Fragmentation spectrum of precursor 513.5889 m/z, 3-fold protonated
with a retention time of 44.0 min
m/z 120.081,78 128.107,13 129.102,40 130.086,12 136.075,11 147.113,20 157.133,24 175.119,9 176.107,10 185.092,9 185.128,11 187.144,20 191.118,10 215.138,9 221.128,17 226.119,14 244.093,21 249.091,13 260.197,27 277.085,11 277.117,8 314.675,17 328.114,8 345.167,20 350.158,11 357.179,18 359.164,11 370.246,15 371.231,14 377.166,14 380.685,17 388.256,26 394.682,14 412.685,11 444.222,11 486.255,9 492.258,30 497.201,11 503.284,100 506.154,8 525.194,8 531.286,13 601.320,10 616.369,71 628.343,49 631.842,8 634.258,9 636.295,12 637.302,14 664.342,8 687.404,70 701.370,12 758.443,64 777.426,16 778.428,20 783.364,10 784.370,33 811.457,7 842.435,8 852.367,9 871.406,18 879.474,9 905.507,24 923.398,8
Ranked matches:
* M(ox)EDNKFAALN(deam)QLK | 98%
Mods: oxidation on M1 and deamidation on N10
Monoisotopic mass: 1537.7446 Da
Precursor mass error: +0.1 ppm
Matched intensity: 59%
Backbone bonds with an ion: 10 of 12
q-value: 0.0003
Precursor neutral mass: 1537.745 Da
Order not shown by the fragments: M1-E2, D3-N4
Peak annotations:
m/z 120.081,78 [immonium F] 128.107,13 [none] 129.102,40 [y1-H2O] 130.086,12 [y1-NH3] 136.075,11 [none] 147.113,20 [y1] 157.133,24 [internal-AL-CO] 175.119,9 [none] 176.107,10 [none] 185.092,9 [none] 185.128,11 [internal-AL] 187.144,20 [none] 191.118,10 [none] 215.138,9 [none] 221.128,17 [none] 226.119,14 [none] 244.093,21 [internal-N(deam)Q] 249.091,13 [a2] 260.197,27 [y2] 277.085,11 [b2] 277.117,8 [none] 314.675,17 [none] 328.114,8 [b3-CH4SO] 345.167,20 [none] 350.158,11 [none] 357.179,18 [internal-LN(deam)Q] 359.164,11 [none] 370.246,15 [y3-H2O] 371.231,14 [y3-NH3] 377.166,14 [none] 380.685,17 [none] 388.256,26 [y3] 394.682,14 [none] 412.685,11 [none] 444.222,11 [none] 486.255,9 [y4-NH3] 492.258,30 [precursor-CH4SO+++] 497.201,11 [none] 503.284,100 [y4] 506.154,8 [b4] 525.194,8 [none] 531.286,13 [none] 601.320,10 [none] 616.369,71 [y5] 628.343,49 [none] 631.842,8 [y11++] 634.258,9 [b5] 636.295,12 [none] 637.302,14 [none] 664.342,8 [none] 687.404,70 [y6] 701.370,12 [none] 758.443,64 [y7] 777.426,16 [none] 778.428,20 [none] 783.364,10 [none] 784.370,33 [none] 811.457,7 [none] 842.435,8 [none] 852.367,9 [b7] 871.406,18 [none] 879.474,9 [none] 905.507,24 [y8] 923.398,8 [b8]

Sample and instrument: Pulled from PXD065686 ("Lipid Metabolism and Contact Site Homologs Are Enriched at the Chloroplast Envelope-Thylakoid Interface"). In terms of species, the sample is from Lathyrus oleraceus. The sample: material: chloroplast membrane fraction; extract: sucrose gradient membrane fraction, in-gel tryptic digest. Digestion protease: trypsin. Analysis was carried out on Orbitrap Eclipse.